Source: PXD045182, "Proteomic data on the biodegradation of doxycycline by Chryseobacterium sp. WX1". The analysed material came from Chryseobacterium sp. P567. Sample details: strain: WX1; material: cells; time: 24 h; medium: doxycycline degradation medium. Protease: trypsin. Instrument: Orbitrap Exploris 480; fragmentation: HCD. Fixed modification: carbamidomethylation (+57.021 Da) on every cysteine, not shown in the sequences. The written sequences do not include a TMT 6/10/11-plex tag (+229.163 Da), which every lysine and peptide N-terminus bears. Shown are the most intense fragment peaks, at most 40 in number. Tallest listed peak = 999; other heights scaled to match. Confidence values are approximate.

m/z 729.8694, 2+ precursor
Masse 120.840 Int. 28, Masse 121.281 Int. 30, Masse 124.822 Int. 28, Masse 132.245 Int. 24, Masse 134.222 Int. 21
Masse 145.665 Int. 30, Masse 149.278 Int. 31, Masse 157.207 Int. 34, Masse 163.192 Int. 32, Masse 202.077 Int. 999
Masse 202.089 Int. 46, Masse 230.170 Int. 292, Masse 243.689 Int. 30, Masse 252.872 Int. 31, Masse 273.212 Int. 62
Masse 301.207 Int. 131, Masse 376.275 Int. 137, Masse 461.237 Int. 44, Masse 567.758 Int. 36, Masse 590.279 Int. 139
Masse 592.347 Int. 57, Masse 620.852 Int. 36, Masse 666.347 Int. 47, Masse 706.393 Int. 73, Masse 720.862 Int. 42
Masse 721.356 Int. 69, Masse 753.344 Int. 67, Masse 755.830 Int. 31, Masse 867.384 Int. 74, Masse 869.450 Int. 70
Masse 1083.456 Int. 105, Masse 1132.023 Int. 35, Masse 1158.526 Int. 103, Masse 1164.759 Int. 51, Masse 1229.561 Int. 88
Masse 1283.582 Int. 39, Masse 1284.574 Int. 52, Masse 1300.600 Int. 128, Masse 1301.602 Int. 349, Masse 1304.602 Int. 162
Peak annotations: cleaved tag 230.170, b3 590.279, y1 376.275, b1 301.207, b7 1083.456, y7 1158.526, b5 867.384, y4 706.393, y5 869.450, prec-NH3++ 721.356, b4 753.344, a1 273.212, y3 592.347, b2 461.237, prec-H2O++ 720.862
Top candidate: ACEYNSEK [99%]
Formula: C56[13C]8H101N13[15N]2O21S
Calculated monoisotopic mass: 1457.7226 Da
Precursor error: +1.1 ppm
Intensity explained: 38%
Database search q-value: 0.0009
Precursor neutral mass: 1457.724 Da
Specificity: one end was not made by the enzyme